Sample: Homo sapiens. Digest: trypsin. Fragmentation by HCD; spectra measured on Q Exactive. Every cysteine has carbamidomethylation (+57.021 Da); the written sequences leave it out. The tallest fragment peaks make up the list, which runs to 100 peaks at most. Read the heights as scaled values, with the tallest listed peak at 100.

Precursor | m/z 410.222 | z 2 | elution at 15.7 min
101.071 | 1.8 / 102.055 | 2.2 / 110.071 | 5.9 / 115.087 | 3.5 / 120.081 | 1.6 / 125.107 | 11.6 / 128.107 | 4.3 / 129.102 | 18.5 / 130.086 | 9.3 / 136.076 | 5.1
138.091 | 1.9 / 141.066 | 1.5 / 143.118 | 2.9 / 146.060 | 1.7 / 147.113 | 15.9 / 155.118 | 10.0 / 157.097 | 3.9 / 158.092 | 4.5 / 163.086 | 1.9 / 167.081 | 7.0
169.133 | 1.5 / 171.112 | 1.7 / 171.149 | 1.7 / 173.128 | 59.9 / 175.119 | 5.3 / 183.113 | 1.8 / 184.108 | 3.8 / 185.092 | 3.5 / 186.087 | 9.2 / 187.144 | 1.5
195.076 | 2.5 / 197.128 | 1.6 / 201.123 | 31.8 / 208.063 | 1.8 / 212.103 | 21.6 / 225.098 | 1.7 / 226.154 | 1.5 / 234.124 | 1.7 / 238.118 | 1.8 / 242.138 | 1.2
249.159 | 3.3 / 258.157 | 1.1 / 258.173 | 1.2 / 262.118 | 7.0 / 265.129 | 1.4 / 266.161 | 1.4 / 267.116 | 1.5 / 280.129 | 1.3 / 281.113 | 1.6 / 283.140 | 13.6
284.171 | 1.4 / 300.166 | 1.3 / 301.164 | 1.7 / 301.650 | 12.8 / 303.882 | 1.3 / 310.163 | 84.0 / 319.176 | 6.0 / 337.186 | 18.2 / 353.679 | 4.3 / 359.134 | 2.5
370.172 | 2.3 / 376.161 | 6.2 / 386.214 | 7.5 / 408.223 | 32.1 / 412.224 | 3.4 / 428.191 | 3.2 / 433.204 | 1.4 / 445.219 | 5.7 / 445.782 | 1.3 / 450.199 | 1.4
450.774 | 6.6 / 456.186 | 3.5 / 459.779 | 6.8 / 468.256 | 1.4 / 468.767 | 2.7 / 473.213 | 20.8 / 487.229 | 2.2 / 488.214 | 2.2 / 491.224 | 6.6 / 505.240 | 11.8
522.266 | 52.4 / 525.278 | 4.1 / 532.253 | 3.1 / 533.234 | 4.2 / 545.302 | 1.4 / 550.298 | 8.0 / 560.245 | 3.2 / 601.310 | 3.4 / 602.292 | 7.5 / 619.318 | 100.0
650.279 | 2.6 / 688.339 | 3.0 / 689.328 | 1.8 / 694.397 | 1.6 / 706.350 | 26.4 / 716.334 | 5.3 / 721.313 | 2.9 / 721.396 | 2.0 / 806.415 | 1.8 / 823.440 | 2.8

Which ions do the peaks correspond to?
129.102: y1-18; 130.086: y1-17; 147.113: y1; 157.097: internal SP-28; 158.092: internal NA-28; 167.081: internal SP-18; 173.128: a2; 183.113: b2-18; 184.108: internal PN-28; 185.092: internal SP; 186.087: internal NA; 201.123: b2; 212.103: internal PN; 234.124: internal AW[Trp->Kynurenin]-28; 262.118: internal AW[Trp->Kynurenin]; 283.140: internal PNA; 301.650: y5-17(2+); 310.163: y5(2+); 319.176: y2-18; 337.186: y2; 353.679: y6(2+); 370.172: internal SPNA; 376.161: internal NAW[Trp->Kynurenin]; 408.223: y3; 473.213: internal PNAW[Trp->Kynurenin]; 505.240: y4-17; 522.266: y4; 602.292: y5-17; 619.318: y5; 688.339: y6-18; 689.328: y6-17; 706.350: y6

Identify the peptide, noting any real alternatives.
LSPNAW[Trp->Kynurenin]K (90%)